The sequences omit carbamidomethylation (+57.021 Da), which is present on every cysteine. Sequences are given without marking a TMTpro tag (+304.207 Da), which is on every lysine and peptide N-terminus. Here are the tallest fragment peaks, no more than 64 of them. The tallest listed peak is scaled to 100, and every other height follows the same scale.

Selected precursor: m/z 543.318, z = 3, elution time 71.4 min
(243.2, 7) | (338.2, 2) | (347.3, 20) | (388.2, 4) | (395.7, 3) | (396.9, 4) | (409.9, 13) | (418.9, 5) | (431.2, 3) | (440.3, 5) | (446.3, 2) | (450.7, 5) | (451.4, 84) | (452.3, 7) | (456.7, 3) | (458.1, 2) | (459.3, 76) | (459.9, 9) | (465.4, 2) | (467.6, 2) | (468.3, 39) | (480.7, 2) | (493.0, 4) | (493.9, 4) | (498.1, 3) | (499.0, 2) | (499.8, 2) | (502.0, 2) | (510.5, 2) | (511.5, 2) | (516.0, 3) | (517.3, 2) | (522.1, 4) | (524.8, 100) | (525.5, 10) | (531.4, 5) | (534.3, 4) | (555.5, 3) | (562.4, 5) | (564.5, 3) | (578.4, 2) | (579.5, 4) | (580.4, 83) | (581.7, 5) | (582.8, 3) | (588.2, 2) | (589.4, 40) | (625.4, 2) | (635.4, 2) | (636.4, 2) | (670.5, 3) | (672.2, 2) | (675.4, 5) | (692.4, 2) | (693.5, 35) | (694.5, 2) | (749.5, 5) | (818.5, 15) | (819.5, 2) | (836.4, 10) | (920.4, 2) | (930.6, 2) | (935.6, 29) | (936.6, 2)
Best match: SEDLSVLEK, probability 99%
Mods: only the fixed ones
Cleavages seen: 5 of 8
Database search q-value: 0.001
From protein: G patch domain-containing protein 11 (GPATCH11, Q8N954)
Species: Homo sapiens
Observed mass: 1626.932 Da
Stretches of unproven order: S1-L4
Peak assignments:
(243.2, 7) [?] | (338.2, 2) [?] | (347.3, 20) [y3(2+)] | (388.2, 4) [?] | (395.7, 3) [?] | (396.9, 4) [y4(2+)] | (409.9, 13) [b5-H2O(2+)] | (418.9, 5) [b5(2+)] | (431.2, 3) [?] | (440.3, 5) [y5(2+)] | (446.3, 2) [?] | (450.7, 5) [?] | (451.4, 84) [y1] | (452.3, 7) [y1 M+1] | (456.7, 3) [?] | (458.1, 2) [?] | (459.3, 76) [b6-H2O(2+)] | (459.9, 9) [?] | (465.4, 2) [?] | (467.6, 2) [?] | (468.3, 39) [b6(2+)] | (480.7, 2) [?] | (493.0, 4) [?] | (493.9, 4) [?] | (498.1, 3) [?] | (499.0, 2) [?] | (499.8, 2) [?] | (502.0, 2) [?] | (510.5, 2) [?] | (511.5, 2) [?] | (516.0, 3) [?] | (517.3, 2) [?] | (522.1, 4) [?] | (524.8, 100) [b7(2+)] | (525.5, 10) [?] | (531.4, 5) [?] | (534.3, 4) [?] | (555.5, 3) [?] | (562.4, 5) [y2-H2O] | (564.5, 3) [?] | (578.4, 2) [?] | (579.5, 4) [?] | (580.4, 83) [y2] | (581.7, 5) [?] | (582.8, 3) [?] | (588.2, 2) [?] | (589.4, 40) [b8(2+)] | (625.4, 2) [?] | (635.4, 2) [?] | (636.4, 2) [?] | (670.5, 3) [?] | (672.2, 2) [?] | (675.4, 5) [y3-H2O] | (692.4, 2) [?] | (693.5, 35) [y3] | (694.5, 2) [y3 M+1] | (749.5, 5) [b4] | (818.5, 15) [b5-H2O] | (819.5, 2) [b5-H2O M+1] | (836.4, 10) [b5] | (920.4, 2) [?] | (930.6, 2) [?] | (935.6, 29) [b6] | (936.6, 2) [b6 M+1]

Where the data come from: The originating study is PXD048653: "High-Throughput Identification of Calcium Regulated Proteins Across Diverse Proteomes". The sample comes from Homo sapiens. Conditions of this sample: strain: HEK293T; material: cell lysate, soluble fraction after heating; treatment: thermal gradient 42-62 °C (PISA); fraction: 2. The proteins were cleaved with trypsin. The measurements used Orbitrap Eclipse as the mass spectrometer and CID for fragmentation. The fragment scans are low resolution (about ±0.5 m/z).